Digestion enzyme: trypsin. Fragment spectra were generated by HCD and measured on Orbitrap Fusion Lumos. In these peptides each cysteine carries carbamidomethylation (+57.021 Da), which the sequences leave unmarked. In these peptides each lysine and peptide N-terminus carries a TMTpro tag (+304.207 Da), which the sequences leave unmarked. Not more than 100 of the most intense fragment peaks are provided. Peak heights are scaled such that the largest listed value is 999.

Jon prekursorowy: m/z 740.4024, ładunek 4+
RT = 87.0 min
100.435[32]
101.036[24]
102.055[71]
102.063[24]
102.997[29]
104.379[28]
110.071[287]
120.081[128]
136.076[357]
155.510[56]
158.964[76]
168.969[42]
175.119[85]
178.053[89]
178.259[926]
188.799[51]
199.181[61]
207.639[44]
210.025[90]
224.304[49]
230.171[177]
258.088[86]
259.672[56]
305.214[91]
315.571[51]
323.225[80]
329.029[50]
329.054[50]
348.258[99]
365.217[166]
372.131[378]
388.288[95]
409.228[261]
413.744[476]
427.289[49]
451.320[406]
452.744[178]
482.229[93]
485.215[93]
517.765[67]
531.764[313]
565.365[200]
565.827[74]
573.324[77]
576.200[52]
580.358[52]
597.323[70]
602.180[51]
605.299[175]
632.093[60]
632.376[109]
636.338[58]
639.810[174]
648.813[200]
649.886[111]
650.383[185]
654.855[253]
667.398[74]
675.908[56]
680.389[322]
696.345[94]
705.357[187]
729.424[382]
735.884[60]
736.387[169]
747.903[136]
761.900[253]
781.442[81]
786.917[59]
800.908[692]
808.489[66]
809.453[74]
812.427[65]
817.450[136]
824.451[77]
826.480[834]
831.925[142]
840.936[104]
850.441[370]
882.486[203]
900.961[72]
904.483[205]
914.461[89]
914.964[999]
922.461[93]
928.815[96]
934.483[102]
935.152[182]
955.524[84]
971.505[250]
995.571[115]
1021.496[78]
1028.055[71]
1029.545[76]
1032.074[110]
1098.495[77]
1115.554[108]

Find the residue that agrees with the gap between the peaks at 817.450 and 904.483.
Difference 87.033, in line with serine (S) (residue mass 87.032).

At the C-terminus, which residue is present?
That is lysine (K).

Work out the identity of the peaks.
immonium E 102.055, immonium H 110.071, immonium Y 136.076, b2^2+ 259.672, cleaved tag 305.214, y4^2+ 409.228, y1 451.320, y5^2+ 452.744, y2 565.365, y7^2+ 565.827, b8^2+ 573.324, b9^2+ 654.855, y3 680.389, b10^2+ 736.387, b11^2+ 800.908, y4 817.450, b12^2+ 850.441, y5 904.483, b13^2+ 914.964, b14^2+ 971.505, b15^2+ 1028.055

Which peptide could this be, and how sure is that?
1) GRWPGSSLYYEVEILSHDNK - strong
Likely interfering peptide: HGGEDYVFSLLTGYCEPPTGVSLR, 4+, precursor 740.37. Ions: y1 175.119, y6 632.376, y7 729.424, y8 826.480, y9 955.524, y10 1115.554